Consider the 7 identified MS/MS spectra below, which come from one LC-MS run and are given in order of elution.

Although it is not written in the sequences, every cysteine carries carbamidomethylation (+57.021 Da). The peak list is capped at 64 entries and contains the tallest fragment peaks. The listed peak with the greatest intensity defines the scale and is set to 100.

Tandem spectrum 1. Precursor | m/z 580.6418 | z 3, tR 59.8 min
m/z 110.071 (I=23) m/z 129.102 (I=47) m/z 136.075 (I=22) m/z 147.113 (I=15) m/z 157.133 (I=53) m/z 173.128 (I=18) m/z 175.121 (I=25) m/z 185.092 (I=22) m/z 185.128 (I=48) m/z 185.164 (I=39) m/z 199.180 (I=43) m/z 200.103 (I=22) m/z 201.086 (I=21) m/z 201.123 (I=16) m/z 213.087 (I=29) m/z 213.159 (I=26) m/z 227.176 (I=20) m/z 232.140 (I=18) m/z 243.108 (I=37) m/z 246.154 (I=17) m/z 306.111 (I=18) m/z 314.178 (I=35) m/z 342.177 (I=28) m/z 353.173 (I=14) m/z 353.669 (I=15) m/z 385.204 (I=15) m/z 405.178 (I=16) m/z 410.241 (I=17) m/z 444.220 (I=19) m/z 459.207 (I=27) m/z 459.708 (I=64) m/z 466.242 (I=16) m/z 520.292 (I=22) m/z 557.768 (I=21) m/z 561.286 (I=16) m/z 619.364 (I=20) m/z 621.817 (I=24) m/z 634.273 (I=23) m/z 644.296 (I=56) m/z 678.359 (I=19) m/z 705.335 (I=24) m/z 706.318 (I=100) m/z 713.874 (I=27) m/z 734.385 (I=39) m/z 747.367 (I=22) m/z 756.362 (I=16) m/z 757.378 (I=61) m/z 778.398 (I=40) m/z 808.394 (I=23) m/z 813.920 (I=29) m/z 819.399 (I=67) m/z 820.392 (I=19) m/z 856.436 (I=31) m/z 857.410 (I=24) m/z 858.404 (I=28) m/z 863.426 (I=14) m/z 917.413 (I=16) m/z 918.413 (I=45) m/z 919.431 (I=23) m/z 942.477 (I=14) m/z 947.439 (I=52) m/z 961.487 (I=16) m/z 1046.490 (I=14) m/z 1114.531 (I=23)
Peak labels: 157.133 a2, 185.128 b2, 778.398 y14++, 734.385 y6, 813.920 y15++, 713.874 y13++, 175.121 y1, 621.817 y11++, 1114.531 y10, 110.071 Imm-H, 520.292 y4, 557.768 y10++, 619.364 y5, 678.359 y12++, 561.286 b11++, 385.204 b4
Proposed peptide: LAEALKGEGHDVLMTR - 99%
Mods: none
Cleavages seen: 10 of 15
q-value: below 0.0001
Likely interfering peptide: GTM(ox)VLAEPDGR, 2+, precursor 581.28. Ions: 232.140 y2, 306.111 b3, 405.178 b4, 444.220 y4, 644.296 y6

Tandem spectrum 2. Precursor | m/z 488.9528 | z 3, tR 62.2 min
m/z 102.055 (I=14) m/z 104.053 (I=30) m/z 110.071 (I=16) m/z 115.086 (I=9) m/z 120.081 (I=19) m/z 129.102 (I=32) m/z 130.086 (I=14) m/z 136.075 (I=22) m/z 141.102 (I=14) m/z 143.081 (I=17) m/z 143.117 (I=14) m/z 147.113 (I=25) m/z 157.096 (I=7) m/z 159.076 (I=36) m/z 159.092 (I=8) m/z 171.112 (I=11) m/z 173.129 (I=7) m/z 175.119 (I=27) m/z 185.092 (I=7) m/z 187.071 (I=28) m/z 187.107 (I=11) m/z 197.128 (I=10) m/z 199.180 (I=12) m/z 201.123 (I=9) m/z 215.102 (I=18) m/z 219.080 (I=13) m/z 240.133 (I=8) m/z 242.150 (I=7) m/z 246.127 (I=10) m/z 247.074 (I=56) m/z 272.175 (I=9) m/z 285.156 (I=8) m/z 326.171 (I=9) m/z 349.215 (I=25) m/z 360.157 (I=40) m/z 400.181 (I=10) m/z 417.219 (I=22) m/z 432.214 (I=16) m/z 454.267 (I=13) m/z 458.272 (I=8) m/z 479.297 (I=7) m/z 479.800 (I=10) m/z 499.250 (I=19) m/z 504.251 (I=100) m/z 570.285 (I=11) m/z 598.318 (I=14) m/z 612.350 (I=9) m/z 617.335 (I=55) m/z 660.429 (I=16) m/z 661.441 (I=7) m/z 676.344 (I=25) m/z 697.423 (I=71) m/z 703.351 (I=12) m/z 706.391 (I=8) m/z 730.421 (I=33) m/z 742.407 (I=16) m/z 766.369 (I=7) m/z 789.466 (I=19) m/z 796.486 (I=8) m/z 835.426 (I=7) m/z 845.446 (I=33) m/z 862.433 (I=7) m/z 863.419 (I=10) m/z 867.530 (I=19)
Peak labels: 697.423 y6, 129.102 y1-H2O, 349.215 y6++, 147.113 y1, 499.250 b6, 867.530 y8, 215.102 b2, 598.318 b7, 102.055 Imm-E, 130.086 y1-NH3, 187.107 a2, 796.486 y7, 242.150 y4-H2O++
Proposed peptide: VDAAAAVAVPVEKPK - 90%
Mods: none
Cleavages seen: 6 of 14
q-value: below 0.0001

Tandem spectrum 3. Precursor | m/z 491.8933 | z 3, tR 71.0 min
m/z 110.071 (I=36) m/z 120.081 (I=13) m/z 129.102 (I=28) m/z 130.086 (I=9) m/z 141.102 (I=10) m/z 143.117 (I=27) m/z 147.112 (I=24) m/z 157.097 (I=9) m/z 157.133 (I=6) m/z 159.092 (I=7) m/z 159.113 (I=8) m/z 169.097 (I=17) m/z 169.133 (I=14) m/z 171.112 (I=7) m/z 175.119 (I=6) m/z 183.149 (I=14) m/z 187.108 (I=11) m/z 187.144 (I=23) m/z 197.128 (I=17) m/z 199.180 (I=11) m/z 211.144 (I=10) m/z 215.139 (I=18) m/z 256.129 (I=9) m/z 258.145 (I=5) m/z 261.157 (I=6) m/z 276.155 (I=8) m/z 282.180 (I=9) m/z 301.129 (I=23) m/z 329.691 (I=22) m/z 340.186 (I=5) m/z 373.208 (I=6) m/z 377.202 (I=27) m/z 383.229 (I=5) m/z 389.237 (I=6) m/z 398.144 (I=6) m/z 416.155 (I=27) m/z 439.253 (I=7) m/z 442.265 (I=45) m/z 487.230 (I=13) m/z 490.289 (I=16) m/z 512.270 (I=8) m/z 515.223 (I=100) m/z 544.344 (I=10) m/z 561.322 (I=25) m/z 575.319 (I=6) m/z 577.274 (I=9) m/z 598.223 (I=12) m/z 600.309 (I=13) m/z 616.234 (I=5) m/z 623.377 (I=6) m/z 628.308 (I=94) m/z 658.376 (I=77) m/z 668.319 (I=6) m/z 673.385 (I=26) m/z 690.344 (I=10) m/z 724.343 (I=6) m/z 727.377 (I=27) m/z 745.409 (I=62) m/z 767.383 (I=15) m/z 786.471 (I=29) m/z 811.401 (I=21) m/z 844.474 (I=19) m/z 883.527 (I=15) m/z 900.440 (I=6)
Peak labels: 110.071 Imm-H, 129.102 y1-H2O, 147.112 y1, 598.223 b5-H2O, 690.344 y5, 130.086 y1-NH3, 276.155 y2, 159.092 Imm-W, 389.237 y3, 575.319 y4, 616.234 b5, 258.145 y2-H2O
Proposed peptide: EYHDAPADWLEK - 90%
Mods: none
Cleavages seen: 6 of 11
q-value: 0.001
Likely interfering peptide: HYDVIVSPAITEK, 3+, precursor 491.26. Ions: 301.129 b2, 377.202 y3, 416.155 b3, 490.289 y4, 515.223 b4, 561.322 y5, 628.308 b5, 658.376 y6, 727.377 b6, 745.409 y7, 844.474 y8

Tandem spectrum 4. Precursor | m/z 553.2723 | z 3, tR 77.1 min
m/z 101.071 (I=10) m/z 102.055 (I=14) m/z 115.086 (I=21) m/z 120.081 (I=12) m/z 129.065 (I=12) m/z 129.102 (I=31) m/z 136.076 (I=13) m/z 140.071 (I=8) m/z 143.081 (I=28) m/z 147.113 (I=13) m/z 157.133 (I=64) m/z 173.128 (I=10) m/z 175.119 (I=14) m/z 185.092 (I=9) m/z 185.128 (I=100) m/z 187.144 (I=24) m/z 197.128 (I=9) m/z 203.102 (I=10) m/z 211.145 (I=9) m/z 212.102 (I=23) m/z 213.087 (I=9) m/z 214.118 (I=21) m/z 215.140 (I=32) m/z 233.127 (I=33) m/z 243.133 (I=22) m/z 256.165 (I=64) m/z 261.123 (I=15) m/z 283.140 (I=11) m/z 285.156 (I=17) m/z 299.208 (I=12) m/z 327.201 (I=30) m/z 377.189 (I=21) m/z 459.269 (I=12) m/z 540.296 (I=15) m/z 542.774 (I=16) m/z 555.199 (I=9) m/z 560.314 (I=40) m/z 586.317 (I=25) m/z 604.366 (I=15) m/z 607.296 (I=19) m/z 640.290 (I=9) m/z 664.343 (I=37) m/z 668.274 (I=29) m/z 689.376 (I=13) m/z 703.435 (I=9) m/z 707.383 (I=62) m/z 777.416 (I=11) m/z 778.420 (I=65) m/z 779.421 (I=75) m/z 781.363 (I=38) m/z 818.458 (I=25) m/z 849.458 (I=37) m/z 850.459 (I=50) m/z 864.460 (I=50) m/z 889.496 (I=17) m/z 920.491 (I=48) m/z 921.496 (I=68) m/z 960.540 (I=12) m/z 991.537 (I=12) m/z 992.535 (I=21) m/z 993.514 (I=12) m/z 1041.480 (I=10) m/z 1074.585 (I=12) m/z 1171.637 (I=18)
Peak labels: 607.296 y10++, 542.774 y9++, 540.296 y4, 102.055 a1, 175.119 y1, 120.081 Imm-F, 203.102 a2, 213.087 b2-H2O
Proposed peptide: ETTLETAEDKAFFR - 90%
Mods: none
Cleavages seen: 4 of 13
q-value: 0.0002
From protein: Helix-turn-helix transcriptional regulatory protein (RL2180, Q1MH94)
Likely interfering peptide: AGECHLIPYPNAADVSELKK, 4+, precursor 553.78. Ions: 129.065 b2, 147.113 y1, 555.199 b5, 604.366 y5, 703.435 y6, 781.363 b7, 818.458 y7, 889.496 y8, 960.540 y9, 1041.480 b9, 1074.585 y10, 1171.637 y11

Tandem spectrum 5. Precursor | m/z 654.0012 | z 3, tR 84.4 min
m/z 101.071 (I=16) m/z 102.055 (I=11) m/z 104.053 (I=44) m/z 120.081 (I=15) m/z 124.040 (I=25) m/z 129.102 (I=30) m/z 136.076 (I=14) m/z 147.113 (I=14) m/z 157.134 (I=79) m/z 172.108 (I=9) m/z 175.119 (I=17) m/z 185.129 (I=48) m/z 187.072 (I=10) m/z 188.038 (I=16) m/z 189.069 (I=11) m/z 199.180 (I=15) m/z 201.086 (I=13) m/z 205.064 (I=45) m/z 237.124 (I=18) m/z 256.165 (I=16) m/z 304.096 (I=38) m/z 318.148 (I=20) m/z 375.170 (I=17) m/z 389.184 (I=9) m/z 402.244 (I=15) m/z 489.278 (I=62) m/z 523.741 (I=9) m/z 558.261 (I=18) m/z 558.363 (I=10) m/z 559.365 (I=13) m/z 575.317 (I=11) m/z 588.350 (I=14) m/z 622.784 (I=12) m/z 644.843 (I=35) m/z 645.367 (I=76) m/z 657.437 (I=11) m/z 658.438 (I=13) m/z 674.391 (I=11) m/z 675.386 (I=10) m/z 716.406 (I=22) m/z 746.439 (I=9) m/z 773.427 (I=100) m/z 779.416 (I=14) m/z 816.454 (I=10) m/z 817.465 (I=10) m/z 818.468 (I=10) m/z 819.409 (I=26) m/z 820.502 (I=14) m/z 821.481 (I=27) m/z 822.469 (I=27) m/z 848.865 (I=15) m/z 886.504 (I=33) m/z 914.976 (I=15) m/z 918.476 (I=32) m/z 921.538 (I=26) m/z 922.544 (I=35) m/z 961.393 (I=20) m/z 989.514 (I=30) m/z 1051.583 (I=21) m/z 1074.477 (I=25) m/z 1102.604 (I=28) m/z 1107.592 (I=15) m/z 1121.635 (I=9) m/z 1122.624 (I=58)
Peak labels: 773.427 y9, 645.367 y7, 489.278 y5, 104.053 Imm-M, 304.096 b3, 886.504 y10, 1074.477 b10, 716.406 y8, 961.393 b9, 175.119 y1, 914.976 y19++, 402.244 y4, 779.416 y16++, 588.350 y6, 102.055 Imm-E, 189.069 b2
Proposed peptide: MGDVADDKEILGAGVSGGLR - 99%
Mods: none
Cleavages seen: 13 of 19
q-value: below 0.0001

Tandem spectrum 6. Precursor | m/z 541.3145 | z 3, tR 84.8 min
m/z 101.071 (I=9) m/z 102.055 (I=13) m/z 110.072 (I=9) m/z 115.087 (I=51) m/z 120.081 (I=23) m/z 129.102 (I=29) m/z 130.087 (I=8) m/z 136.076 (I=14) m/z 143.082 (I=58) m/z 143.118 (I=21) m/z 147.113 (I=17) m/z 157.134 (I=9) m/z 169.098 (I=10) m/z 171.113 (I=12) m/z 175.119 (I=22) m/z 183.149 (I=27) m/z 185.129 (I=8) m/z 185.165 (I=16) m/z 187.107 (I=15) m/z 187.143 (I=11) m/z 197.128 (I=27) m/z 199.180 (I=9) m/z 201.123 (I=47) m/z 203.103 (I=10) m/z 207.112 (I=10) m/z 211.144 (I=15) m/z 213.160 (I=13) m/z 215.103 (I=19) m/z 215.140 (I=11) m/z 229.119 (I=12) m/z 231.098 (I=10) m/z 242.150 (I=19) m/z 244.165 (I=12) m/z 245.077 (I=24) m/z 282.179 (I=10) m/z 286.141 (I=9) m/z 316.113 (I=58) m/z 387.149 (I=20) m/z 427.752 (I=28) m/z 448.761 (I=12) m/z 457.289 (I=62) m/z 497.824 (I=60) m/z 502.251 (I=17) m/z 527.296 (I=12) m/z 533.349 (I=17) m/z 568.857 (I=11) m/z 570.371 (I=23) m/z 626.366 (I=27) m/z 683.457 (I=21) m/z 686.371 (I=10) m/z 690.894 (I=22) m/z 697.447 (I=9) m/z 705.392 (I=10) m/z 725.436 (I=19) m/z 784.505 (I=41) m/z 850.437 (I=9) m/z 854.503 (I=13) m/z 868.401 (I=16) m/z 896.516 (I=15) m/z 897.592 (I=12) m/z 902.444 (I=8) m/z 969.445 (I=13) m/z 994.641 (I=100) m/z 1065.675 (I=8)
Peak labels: 994.641 y9, 457.289 y4, 497.824 y9++, 143.082 b2, 316.113 int(DEA), 115.087 a2, 784.505 y7, 197.128 int(LT-H2O), 183.149 int(PL-CO), 245.077 int(DE), 570.371 y5, 690.894 y13++, 175.119 y1, 683.457 y6, 143.118 int(AV-CO), 387.149 int(DEAA), 215.103 int(VD), 242.150 b3, 187.107 int(VD-CO), 211.144 int(PL), 102.055 Imm-E, 897.592 y8, 171.113 int(AV), 568.857 y11++, 187.143 int(LT-CO), 215.140 int(LT), 282.179 int(APL), 169.098 int(AP), 286.141 int(AVD), 1065.675 y10
Proposed peptide: AAVDEAAPLTLLPGKR - 99%
Mods: none
Cleavages seen: 11 of 15
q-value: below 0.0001
Likely interfering peptide: RLAGEVVPIAIPEEK, 3+, precursor 540.98. Ions: 147.113 y1, 502.251 y4, 527.296 b5, 626.366 b6, 686.371 y6, 725.436 b7

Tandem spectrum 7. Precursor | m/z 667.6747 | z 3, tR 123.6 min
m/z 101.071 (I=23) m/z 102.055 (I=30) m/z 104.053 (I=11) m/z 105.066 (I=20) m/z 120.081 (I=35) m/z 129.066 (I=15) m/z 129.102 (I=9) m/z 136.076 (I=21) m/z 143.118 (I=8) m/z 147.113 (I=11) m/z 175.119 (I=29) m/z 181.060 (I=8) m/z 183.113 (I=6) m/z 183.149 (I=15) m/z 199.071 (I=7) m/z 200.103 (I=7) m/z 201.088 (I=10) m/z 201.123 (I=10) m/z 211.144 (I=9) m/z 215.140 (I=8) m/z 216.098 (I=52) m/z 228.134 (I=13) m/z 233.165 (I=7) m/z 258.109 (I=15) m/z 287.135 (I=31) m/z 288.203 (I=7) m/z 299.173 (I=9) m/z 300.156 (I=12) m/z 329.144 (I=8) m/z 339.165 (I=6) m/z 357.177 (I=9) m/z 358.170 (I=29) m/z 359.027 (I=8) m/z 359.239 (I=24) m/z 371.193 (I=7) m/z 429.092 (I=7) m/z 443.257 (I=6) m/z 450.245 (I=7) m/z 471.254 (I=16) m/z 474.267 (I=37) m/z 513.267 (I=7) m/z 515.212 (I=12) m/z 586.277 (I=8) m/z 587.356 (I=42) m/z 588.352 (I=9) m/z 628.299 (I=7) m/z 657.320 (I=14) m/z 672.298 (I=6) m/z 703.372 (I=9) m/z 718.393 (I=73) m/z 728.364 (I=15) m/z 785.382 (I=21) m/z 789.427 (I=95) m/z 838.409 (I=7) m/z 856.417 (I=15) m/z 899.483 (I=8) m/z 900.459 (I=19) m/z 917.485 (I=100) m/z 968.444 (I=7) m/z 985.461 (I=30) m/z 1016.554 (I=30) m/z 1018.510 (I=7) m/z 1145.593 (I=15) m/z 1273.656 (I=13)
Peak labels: 917.485 y8, 789.427 y7, 718.393 y6, 216.098 b2, 587.356 y5, 474.267 y4, 287.135 b3, 1016.554 y9, 985.461 b11, 102.055 Imm-E, 358.170 b4, 175.119 y1, 359.239 y3, 101.071 Imm-Q, 785.382 b9, 900.459 y8-NH3, 471.254 b5, 258.109 int(DAA), 856.417 b10, 129.066 int(AG), 728.364 b8, 1145.593 y10, 657.320 b7, 228.134 int(VQ), 1273.656 y12, 300.156 int(AID), 104.053 Imm-M, 201.088 int(AE), 357.177 int(EVQ), 299.173 int(VQA), 586.277 b6, 329.144 int(AGAE), 899.483 y8-H2O, 450.245 y8-H2O++, 838.409 b10-H2O, 200.103 int(QA), 199.071 b2-NH3, 371.193 int(AAID), 288.203 y2, 443.257 a5, 339.165 int(EVQ-H2O)
Proposed peptide: SQAAIDAAGAEVQAMIDAIR - 99%
Mods: none
Cleavages seen: 18 of 19
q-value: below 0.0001

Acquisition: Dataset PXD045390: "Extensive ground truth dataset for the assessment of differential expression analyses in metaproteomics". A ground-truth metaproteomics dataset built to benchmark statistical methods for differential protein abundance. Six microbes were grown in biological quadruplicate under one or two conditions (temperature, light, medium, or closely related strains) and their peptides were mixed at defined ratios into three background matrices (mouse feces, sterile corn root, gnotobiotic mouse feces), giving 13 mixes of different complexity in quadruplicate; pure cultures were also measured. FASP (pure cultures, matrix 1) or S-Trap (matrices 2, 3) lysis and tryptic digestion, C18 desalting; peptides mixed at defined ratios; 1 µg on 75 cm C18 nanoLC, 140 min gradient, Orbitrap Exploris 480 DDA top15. Enzyme used for proteolysis: trypsin. Fragmentation was carried out by HCD, with Orbitrap Exploris 480 as the instrument.